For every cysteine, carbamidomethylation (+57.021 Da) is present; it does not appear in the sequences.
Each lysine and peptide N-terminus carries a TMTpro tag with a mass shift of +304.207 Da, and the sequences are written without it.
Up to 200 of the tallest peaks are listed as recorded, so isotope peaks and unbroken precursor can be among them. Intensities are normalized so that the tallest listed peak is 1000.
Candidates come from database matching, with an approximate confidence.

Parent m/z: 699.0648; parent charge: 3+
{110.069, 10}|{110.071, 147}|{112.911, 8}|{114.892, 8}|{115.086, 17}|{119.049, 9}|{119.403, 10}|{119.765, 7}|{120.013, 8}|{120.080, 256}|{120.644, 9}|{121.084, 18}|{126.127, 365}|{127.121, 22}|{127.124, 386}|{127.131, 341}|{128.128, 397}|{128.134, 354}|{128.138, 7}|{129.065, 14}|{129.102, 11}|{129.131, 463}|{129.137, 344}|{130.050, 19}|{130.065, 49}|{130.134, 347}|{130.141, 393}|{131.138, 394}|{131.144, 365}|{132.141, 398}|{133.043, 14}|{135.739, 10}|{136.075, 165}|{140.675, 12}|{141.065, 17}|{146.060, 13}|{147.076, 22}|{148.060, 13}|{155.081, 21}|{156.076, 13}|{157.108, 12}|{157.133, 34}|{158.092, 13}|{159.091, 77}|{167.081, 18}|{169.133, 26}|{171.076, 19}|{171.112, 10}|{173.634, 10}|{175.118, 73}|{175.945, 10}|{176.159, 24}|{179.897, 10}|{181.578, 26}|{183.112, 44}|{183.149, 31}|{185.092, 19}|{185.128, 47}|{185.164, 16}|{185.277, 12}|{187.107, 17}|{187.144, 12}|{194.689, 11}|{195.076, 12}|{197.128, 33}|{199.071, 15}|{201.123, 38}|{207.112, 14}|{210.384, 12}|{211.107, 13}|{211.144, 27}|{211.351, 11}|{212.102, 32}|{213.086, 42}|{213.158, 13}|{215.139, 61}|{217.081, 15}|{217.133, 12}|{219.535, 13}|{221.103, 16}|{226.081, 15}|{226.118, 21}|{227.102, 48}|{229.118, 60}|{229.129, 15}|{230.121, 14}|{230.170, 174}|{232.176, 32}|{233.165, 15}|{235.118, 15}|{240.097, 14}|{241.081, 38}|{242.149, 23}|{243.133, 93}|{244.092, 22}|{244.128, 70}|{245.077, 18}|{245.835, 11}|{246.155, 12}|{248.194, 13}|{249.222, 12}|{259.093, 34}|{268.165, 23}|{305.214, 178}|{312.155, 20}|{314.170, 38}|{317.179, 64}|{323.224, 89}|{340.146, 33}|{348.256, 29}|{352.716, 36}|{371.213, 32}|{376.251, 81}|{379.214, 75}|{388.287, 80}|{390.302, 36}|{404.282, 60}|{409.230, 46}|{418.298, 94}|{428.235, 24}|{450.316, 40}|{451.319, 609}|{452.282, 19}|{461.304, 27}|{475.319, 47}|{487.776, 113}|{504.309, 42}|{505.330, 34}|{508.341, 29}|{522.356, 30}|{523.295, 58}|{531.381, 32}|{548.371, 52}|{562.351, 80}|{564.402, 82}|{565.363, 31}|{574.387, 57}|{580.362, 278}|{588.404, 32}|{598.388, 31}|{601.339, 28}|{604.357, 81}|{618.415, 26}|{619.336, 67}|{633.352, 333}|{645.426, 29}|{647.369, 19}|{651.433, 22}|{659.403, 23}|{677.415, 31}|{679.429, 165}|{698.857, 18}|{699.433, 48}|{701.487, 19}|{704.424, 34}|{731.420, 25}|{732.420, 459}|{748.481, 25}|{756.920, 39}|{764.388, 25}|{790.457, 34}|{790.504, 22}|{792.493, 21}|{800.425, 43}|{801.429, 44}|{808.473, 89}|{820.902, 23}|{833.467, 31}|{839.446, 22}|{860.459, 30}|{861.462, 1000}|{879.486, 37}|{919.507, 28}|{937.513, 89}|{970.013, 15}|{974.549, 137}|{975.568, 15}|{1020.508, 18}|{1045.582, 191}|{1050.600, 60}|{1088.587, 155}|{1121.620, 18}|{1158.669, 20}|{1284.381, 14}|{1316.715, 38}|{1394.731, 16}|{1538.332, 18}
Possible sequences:
1. AQEVELALEEVEK (confident, 99%)
Calculated monoisotopic mass: 2094.1705 Da
Share of listed intensity explained: 66%
Cleavages seen: 12 of 12
From protein: Centrosomal protein of 290 kDa (Cep290, Q6A078)
Taxon: Mus musculus
Order taken from the database: none
Assignments:
861.462 b5
451.319 y1
129.131 reporter
732.420 b4
132.141 reporter
128.128 reporter
131.138 reporter
130.141 reporter
127.124 reporter
131.144 reporter
126.127 reporter
128.134 reporter
130.134 reporter
129.137 reporter
127.131 reporter
633.352 b3
580.362 y2
1045.582 b7
305.214 tag ion
679.429 y3
974.549 b6
243.133 internal EL
937.513 y5
808.473 y4
376.251 b1
562.351 y2-H2O
215.139 internal EL-CO
229.118 internal EV
1050.600 y6
185.128 internal LA
504.309 b2
201.123 internal EV-CO
241.081 internal EE-H2O
314.170 internal ELA
704.424 a4
790.457 y4-H2O
157.133 internal LA-CO
259.093 internal EE
833.467 a5
348.256 a1
919.507 y5-H2O
127.121 reporter
1158.669 b8
230.121 internal EV isotope
211.107 internal EV-H2O
128.138 reporter

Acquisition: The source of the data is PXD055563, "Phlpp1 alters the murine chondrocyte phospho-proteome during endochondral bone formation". In terms of species, the sample is from Mus musculus. Sample conditions: material: chondrocytes; extract: total protein (unenriched); fraction: 03. The sample was digested using trypsin. The instrument used was Orbitrap Fusion Lumos.